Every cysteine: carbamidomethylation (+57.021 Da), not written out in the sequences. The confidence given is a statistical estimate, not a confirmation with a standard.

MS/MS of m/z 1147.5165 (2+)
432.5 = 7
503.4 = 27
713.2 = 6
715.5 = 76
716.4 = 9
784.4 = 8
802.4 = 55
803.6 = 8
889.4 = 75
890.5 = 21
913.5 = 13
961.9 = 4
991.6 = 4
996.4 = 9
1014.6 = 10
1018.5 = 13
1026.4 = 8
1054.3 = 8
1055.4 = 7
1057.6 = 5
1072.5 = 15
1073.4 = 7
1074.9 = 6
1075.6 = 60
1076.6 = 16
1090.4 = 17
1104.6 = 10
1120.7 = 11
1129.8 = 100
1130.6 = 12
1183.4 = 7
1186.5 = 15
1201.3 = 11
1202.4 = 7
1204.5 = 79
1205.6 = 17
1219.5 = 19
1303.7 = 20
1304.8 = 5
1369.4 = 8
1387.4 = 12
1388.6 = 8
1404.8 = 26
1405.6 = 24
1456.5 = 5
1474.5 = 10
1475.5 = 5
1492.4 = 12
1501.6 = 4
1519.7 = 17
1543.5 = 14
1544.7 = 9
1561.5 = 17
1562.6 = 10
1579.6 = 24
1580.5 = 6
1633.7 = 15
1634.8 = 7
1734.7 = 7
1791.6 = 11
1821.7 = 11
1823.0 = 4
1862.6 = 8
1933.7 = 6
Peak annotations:
y4+	432.5
y5+ +A	503.4
y7+ +PD	715.5
y8+ +S	802.4
y9+ +S	889.4
y10+ +E	1018.5
y11+ +G	1075.6
y12+ +E	1204.5
y13+ +V	1303.7
y14+ +T	1404.8
y15+ +D	1519.7
y16+ +N	1633.7
y17+ +T	1734.7
y18+ +S	1821.7
y19++ +T	961.9
y20++ +E	1026.4
b9+	991.6
b10+ +V	1090.4
b11+ +E	1219.5
b15+	1579.6
b17+ +PD	1791.6
b19+ +AA	1933.7
y8-H2O+	784.4
y11-H2O+	1057.6
y12-H2O+	1186.5
y15-H2O+	1501.6
b10-H2O+	1072.5
b14-H2O+	1474.5
y7+ isotope	716.4
y11+ isotope	1076.6
y12+ isotope	1205.6
y13+ isotope	1304.8
b15+ isotope	1580.5
y16+ isotope	1634.8
Call: IEETSTNDTVEGESSPDAAVSR
Chance of being right: 99%
Mods: none | Chemical formula: C91H148N26O43 | Calculated mass: 2293.0194 Da | Matched intensity: 64% | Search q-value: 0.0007 | From protein: Vacuolar protein sorting-associated protein 72 (VPS72, Q03388) | Protein's organism: Saccharomyces cerevisiae | Observed mass: 2293.018 Da

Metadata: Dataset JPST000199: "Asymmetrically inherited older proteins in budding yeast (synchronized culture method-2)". The analysed material came from Saccharomyces cerevisiae. Conditions of this sample: run type: fraction series; material: daughter cells; time: one synchronized cell cycle from virgin G1 cells; fraction: 1. The proteins underwent trypsin digestion. Instrument = LTQ Orbitrap. Fragment masses are of low resolution, good to about 0.5 m/z.